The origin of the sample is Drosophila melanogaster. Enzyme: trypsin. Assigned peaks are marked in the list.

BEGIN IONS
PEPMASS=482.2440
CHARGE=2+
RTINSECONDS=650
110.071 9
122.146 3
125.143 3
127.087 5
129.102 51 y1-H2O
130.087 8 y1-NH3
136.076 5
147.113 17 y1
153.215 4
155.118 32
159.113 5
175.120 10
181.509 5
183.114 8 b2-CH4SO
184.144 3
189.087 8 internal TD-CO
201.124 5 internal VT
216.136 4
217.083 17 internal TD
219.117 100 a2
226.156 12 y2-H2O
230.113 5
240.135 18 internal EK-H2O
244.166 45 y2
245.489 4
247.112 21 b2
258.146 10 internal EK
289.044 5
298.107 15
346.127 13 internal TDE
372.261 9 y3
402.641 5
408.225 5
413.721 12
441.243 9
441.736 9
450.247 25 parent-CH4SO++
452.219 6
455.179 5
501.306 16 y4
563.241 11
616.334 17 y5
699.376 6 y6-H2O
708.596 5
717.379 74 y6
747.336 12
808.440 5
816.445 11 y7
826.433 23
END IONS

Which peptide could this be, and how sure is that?
M[Oxidation]VTDEKPK
Reliability: firm

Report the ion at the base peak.
m/z 219.117, ion a2, the first 2 residues (MV), charge 1+, minus CO.

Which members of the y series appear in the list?
y1, y2, y3, y4, y5, y6 and y7.